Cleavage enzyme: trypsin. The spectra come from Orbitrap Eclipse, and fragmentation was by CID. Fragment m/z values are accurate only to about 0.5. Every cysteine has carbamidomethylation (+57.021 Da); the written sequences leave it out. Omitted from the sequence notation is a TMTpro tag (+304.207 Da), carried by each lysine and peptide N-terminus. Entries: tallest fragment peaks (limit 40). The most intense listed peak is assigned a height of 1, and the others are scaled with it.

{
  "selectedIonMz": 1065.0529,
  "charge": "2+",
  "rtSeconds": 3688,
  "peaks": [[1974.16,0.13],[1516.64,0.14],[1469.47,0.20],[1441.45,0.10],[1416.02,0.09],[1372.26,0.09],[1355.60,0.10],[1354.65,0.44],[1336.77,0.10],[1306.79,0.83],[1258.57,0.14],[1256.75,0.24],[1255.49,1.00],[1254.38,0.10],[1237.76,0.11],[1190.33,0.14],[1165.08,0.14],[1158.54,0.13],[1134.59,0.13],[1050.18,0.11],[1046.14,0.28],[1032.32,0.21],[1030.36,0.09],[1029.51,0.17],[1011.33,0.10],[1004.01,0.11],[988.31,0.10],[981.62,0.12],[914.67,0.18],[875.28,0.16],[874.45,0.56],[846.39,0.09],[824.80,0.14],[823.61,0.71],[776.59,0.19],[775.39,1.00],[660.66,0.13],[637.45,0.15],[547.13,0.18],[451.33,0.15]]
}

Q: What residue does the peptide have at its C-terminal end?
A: K, lysine.

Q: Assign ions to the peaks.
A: 451.33 [y1] | 637.45 [y3] | 823.61 [y5] | 1158.54 [y8] | 1255.49 [y9] | 1354.65 [y10] | 1469.47 [y11] | 547.13 [b2] | 660.66 [b3] | 775.39 [b4] | 874.45 [b5] | 1134.59 [b7] | 1306.79 [b9] | 1336.77 [y10-H2O] | 846.39 [a5] | 776.59 [b4 isotope] | 824.80 [y5 isotope] | 875.28 [b5 isotope] | 1355.60 [y10 isotope]

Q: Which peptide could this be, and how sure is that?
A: NQLDVPYGDGEGEK - 0.99

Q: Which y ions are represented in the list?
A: y1, y3, y5, y8, y9, y10 and y11.

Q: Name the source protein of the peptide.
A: Kynurenine formamidase (Afmid, Q8K4H1), residues 60 to 73.